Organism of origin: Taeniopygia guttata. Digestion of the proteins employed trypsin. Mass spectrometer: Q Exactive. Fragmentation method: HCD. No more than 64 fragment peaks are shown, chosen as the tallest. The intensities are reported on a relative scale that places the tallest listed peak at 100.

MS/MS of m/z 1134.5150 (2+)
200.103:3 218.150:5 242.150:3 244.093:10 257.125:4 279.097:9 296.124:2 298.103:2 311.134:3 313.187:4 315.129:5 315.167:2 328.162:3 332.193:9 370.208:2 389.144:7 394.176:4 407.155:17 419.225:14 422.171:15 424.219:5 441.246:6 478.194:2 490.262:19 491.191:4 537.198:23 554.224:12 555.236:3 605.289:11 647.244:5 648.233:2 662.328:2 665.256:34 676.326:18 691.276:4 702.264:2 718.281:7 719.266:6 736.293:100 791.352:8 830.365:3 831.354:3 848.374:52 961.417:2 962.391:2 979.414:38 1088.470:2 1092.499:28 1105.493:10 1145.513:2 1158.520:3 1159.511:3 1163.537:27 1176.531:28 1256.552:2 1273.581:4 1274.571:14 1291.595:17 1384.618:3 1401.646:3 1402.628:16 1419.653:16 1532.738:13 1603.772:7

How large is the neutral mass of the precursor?
Taking the proton mass 1.00728 off the m/z and then multiplying by 2 gives 2267.015 Da.

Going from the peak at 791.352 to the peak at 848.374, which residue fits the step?
The gap comes to 57.022. The residue that fits is glycine (G), residue mass 57.021.

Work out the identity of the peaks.
218.150 y2 +AK, 332.193 y3 +N, 419.225 y4 +S, 490.262 y5 +A, 605.289 y6 +D, 676.326 y7 +A, 791.352 y8 +D, 848.374 y9 +G, 979.414 y10 +M, 1092.499 y11 +L, 1163.537 y12 +A, 1291.595 y13 +Q, 1419.653 y14 +Q, 1532.738 y15 +L, 1603.772 y16 +A, 422.171 b3 +(pyro)-QFY, 537.198 b4 +D, 665.256 b5 +Q, 736.293 b6 +A, 1105.493 b9 +LQQ, 1176.531 b10 +A, 315.167 y3-NH3, 830.365 y9-H2O, 962.391 y10-NH3, 1273.581 y13-H2O, 1274.571 y13-NH3, 1401.646 y14-H2O, 647.244 b5-H2O, 648.233 b5-NH3, 718.281 b6-H2O, 719.266 b6-NH3, 1088.470 b9-NH3, 1158.520 b10-H2O, 1159.511 b10-NH3, 394.176 a3, 200.103 QA internal, 242.150 LQ internal, 244.093 DQ internal, 257.125 QQ internal, 279.097 YD internal, 313.187 QAL internal, 315.129 DQA internal, 328.162 QQA internal, 370.208 LQQ internal, 407.155 YDQ internal, 441.246 QALQ internal, 478.194 YDQA internal, 554.224 FYDQ internal

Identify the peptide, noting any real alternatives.
(pyro)-QFYDQALQQALMGDADASNAK (confidence 99%)

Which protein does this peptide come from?
CD81 molecule (CD81, H0ZG52), residues 125 to 145.

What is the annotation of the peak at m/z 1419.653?
The peak at m/z 1419.653 belongs to y14, i.e. the last 14 residues (QQALMGDADASNAK), charge 1+.

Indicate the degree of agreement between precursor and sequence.
The mass error is -0.4 ppm, as the calculated m/z is 1134.5155.